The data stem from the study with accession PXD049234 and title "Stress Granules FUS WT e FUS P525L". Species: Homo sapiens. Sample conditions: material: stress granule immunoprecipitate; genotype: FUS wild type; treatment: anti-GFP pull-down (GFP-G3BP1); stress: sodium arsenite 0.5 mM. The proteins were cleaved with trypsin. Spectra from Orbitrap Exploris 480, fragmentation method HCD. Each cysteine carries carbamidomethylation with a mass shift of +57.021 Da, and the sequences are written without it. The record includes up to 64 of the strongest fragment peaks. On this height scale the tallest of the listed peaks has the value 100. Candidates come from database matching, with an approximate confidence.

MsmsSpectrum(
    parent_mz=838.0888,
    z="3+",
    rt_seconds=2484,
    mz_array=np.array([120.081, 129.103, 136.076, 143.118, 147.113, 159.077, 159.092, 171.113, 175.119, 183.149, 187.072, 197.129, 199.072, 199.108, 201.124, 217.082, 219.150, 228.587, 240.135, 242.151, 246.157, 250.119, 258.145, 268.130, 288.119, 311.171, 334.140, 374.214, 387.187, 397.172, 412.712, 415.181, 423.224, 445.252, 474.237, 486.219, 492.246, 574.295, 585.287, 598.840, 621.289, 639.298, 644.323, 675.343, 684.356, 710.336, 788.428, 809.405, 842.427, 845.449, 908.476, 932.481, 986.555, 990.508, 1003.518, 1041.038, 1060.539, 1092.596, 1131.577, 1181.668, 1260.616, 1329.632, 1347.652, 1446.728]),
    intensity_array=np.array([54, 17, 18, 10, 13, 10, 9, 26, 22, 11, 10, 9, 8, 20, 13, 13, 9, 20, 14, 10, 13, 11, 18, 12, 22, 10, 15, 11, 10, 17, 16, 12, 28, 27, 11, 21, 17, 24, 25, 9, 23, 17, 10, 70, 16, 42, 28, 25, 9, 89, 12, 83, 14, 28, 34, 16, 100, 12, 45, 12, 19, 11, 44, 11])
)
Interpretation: (pyro)-QLPTSEAVVSAVSEAGASGITEAQAR (near certain, 99%)
Modified residues: cyclisation to pyroglutamate on the N-terminus
Formula: C105H174N30O41
Mass error: -0.3 ppm
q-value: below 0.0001
Protein match: SUN domain-containing protein 1 (SUN1, O94901)
Residues: 571-596
Residues whose order the peaks leave open: Q1-T4, S5-E6, S10-A11
Peaks accounted for:
mz,ion
175.119,y1 +R
246.157,y2 +A
374.214,y3 +Q
445.252,y4 +A
574.295,y5 +E
675.343,y6 +T
788.428,y7 +I
845.449,y8 +G
932.481,y9 +S
1003.518,y10 +A
1060.539,y11 +G
1131.577,y12 +A
1260.616,y13 +E
1347.652,y14 +S
1446.728,y15 +V
423.224,b4
639.298,b6 +SE
710.336,b7 +A
809.405,b8 +V
908.476,b9 +V
1329.632,y14-H2O
492.246,b5-H2O
621.289,b6-H2O
197.129,a2
143.118,AV-CO internal
159.077,SA internal
171.113,AV internal
199.072,SE-H2O internal
199.108,PT internal
217.082,SE internal
240.135,VSA-H2O internal
258.145,VSA internal
288.119,SEA internal
387.187,SEAV internal
415.181,PTSE internal
486.219,PTSEA internal
585.287,PTSEAV internal